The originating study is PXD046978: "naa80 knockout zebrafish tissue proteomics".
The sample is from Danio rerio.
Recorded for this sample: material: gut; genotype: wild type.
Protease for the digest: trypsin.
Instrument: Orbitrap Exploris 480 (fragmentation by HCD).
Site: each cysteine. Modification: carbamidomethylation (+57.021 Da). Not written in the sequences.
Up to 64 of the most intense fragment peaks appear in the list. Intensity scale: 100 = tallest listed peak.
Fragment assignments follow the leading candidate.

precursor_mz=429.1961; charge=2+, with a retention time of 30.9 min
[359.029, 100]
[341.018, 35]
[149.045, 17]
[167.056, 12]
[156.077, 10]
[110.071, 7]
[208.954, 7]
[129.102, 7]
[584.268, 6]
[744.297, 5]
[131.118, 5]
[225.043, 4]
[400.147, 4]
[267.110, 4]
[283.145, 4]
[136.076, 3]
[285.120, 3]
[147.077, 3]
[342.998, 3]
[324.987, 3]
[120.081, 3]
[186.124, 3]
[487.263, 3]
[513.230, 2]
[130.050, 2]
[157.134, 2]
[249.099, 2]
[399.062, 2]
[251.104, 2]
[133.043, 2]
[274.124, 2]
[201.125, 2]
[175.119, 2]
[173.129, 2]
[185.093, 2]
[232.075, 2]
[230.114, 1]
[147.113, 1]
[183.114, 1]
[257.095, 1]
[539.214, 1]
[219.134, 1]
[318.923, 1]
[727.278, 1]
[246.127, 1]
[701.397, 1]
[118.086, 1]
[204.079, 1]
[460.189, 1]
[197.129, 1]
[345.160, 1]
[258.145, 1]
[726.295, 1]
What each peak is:
| m/z | ion |
|---|---|
| 110.071 | imm. H |
| 133.043 | imm. C(cam) |
| 156.077 | y1 |
| 246.127 | a2 |
| 267.110 | y2-H2O |
| 274.124 | b2 |
| 285.120 | y2 |
| 345.160 | b3 |
| 400.147 | y3 |
| 513.230 | y4 |
| 584.268 | y5 |
| 726.295 | y6-H2O |
| 744.297 | y6 |
Candidate sequences:
  ICALDEH 0.99
Modified residues: only the fixed ones | Formula: C35H56N10O13S | Calculated mass: 856.3749 Da | Share of listed intensity explained: 17% | Cleavages seen: 6 of 6 | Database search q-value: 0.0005 | Protein match: Proteasome subunit alpha type (psma8, Q6P0I2) | Organism: Danio rerio